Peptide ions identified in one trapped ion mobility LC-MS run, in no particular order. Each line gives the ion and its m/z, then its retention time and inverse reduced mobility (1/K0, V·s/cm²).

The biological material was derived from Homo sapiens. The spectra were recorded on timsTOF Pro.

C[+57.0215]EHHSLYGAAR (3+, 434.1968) RT 9.0 min; 1/K0 = 0.809
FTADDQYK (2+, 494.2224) RT 24.1 min; 1/K0 = 0.835
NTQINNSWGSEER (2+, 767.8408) RT 32.4 min; 1/K0 = 1.005
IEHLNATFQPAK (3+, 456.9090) RT 35.9 min; 1/K0 = 0.803
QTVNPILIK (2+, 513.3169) RT 46.3 min; 1/K0 = 0.875
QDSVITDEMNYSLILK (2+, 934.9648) RT 82.5 min; 1/K0 = 1.144
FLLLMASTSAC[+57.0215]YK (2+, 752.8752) RT 73.3 min; 1/K0 = 1.070
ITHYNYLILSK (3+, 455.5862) RT 48.2 min; 1/K0 = 0.773
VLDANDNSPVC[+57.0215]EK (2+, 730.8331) RT 31.9 min; 1/K0 = 0.995
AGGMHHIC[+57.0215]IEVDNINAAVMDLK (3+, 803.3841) RT 69.8 min; 1/K0 = 0.960
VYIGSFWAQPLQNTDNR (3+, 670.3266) RT 77.6 min; 1/K0 = 0.850
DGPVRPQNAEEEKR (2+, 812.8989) RT 16.4 min; 1/K0 = 1.029
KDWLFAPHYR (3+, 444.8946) RT 44.6 min; 1/K0 = 0.792
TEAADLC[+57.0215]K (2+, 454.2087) RT 17.8 min; 1/K0 = 0.800
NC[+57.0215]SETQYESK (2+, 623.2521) RT 11.8 min; 1/K0 = 0.904
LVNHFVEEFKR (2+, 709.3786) RT 38.9 min; 1/K0 = 1.021
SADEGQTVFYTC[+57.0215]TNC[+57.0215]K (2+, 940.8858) RT 41.0 min; 1/K0 = 1.113
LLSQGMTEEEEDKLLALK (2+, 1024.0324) RT 66.3 min; 1/K0 = 1.340
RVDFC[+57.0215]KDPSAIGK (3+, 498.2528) RT 30.5 min; 1/K0 = 0.812
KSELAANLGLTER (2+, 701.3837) RT 41.9 min; 1/K0 = 1.010
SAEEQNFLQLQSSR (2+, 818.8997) RT 51.1 min; 1/K0 = 1.052
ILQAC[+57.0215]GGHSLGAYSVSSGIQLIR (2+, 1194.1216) RT 67.6 min; 1/K0 = 1.344
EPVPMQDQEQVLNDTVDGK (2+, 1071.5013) RT 59.1 min; 1/K0 = 1.199
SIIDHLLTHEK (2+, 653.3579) RT 48.5 min; 1/K0 = 0.973
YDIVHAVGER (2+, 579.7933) RT 38.5 min; 1/K0 = 0.906
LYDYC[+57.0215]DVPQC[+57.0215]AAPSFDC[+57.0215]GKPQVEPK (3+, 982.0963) RT 58.3 min; 1/K0 = 1.029
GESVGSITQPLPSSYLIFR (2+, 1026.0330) RT 86.2 min; 1/K0 = 1.175
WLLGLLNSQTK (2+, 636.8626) RT 80.0 min; 1/K0 = 0.957
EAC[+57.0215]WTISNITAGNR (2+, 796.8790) RT 57.8 min; 1/K0 = 1.035
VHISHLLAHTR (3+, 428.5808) RT 21.4 min; 1/K0 = 0.763
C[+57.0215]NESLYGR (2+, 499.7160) RT 21.5 min; 1/K0 = 0.825
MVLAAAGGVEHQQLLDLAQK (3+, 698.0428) RT 65.2 min; 1/K0 = 0.986
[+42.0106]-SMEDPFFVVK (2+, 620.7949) RT 90.2 min; 1/K0 = 0.912
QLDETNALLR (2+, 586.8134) RT 45.8 min; 1/K0 = 0.916
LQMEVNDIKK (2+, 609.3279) RT 32.9 min; 1/K0 = 0.947
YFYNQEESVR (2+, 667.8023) RT 38.3 min; 1/K0 = 0.976
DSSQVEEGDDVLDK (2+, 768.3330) RT 40.0 min; 1/K0 = 0.992
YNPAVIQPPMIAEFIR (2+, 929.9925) RT 94.8 min; 1/K0 = 1.088
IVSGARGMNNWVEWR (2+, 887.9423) RT 49.0 min; 1/K0 = 1.099
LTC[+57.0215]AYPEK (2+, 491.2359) RT 23.5 min; 1/K0 = 0.822
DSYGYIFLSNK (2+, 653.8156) RT 65.4 min; 1/K0 = 0.972
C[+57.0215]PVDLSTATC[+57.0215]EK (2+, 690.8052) RT 36.7 min; 1/K0 = 0.969
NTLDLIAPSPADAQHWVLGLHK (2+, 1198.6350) RT 80.8 min; 1/K0 = 1.307
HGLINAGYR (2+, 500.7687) RT 24.8 min; 1/K0 = 0.860
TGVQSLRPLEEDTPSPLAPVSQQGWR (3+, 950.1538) RT 70.8 min; 1/K0 = 1.035
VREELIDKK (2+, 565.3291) RT 15.9 min; 1/K0 = 0.919
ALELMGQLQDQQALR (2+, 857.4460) RT 66.8 min; 1/K0 = 1.109
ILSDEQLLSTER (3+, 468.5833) RT 66.5 min; 1/K0 = 0.776
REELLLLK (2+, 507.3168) RT 44.8 min; 1/K0 = 0.881
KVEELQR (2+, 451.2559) RT 4.9 min; 1/K0 = 0.796
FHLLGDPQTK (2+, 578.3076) RT 38.7 min; 1/K0 = 0.902
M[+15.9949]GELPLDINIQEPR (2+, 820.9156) RT 71.6 min; 1/K0 = 1.069
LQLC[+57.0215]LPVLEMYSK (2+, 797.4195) RT 94.3 min; 1/K0 = 1.060
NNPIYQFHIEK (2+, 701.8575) RT 48.2 min; 1/K0 = 1.017